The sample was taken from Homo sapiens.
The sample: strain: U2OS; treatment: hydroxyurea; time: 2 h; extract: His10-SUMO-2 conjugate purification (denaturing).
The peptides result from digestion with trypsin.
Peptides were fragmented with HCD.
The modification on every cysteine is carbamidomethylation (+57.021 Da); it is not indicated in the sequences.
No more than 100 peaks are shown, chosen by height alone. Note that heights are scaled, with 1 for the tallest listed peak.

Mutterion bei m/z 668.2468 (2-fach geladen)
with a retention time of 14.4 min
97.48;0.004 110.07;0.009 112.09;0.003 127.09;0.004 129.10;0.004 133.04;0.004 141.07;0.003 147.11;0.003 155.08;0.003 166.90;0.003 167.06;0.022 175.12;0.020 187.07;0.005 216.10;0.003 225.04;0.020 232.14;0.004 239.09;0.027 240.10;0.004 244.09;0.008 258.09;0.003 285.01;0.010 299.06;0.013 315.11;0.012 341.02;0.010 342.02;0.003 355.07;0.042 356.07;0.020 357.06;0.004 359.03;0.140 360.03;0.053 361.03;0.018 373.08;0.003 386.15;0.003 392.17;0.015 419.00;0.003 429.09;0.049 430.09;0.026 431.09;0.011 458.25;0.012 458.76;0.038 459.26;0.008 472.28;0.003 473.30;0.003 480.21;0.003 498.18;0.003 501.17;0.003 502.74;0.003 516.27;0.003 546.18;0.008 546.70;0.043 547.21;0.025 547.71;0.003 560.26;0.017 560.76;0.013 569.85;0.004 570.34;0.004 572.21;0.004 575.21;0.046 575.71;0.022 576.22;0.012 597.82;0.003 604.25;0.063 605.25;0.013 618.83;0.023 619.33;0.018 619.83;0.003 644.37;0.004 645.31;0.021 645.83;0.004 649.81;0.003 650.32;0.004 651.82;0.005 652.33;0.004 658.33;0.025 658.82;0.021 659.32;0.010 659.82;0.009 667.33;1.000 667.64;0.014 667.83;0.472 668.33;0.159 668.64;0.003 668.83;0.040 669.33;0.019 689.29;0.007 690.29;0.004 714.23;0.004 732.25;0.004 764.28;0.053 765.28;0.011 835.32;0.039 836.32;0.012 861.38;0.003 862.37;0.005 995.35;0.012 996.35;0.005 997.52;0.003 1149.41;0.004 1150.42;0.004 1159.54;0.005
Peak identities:
y(1): 175.12
y(2): 232.14
y(3): 392.17
y(5): 604.25
y(6): 764.28
y(7): 835.32
y(8): 995.35
y(8)^2: 498.18
y(9)^2: 546.70
y(10): 1149.41
y(10)^2: 575.21
b(2): 187.07
b(3): 244.09
b(5): 501.17
b(6): 572.21
b(7): 732.25
b(7)-18: 714.23
a(3): 216.10
int. GPC: 315.11
int. GPCA: 386.15
imm. R-17: 112.09
imm. C(cam): 133.04
y(9)^2+i: 547.21
y(9)^2+2i: 547.71
y(10)^2+i: 575.71
y(10)^2+2i: 576.22
y(5)+i: 605.25
y(6)+i: 765.28
y(7)+i: 836.32
y(8)+i: 996.35
y(10)+i: 1150.42
Leading candidate: GEGPCACPDCGR
Match probability: 0.99
Formula: C49H78N18O20S3; Mass error: -0.9 ppm; Matched intensity: 16%; Protein's organism: Homo sapiens; Observed mass: 1334.479 Da; Order not shown by the fragments: G1-E2, P8-D9